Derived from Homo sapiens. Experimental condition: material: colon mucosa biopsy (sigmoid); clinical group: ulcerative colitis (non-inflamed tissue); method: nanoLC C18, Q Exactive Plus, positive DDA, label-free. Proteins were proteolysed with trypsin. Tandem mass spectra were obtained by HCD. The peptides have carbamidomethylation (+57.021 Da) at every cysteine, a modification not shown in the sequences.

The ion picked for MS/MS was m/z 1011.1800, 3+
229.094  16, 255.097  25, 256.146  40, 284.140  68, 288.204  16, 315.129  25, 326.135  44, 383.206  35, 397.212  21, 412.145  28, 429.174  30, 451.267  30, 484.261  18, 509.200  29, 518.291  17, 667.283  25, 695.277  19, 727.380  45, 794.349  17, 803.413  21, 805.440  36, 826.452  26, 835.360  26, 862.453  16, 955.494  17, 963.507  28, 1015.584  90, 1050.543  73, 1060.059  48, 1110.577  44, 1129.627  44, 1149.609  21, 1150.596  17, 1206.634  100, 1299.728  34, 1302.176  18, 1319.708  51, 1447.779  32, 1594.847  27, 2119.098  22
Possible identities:
- AENNPWVTPIADQFQLGVSHVFEYIR isolated at M+1 (90%)
Mods: none
Calculated monoisotopic mass: 3029.5036 Da
Matched intensity: 68%
Cleavages seen: 15 of 25
Source protein: Ras suppressor protein 1 (RSU1, Q15404)
Taxon: Homo sapiens
Explained peaks:
288.204 y2
451.267 y3
727.380 y5
826.452 y6
963.507 y7
1050.543 y8
1149.609 y9
1206.634 y10
1319.708 y11
1447.779 y12
1594.847 y13
2119.098 y18
1060.059 y18^2
1110.577 y19^2
315.129 b3
429.174 b4
412.145 b4-NH3
509.200 b5-NH3
695.277 b6-NH3
794.349 b7-NH3
229.094 NN internal
256.146 PW-CO internal
284.140 PW internal
383.206 PWV internal
397.212 PIAD internal
484.261 PWVT internal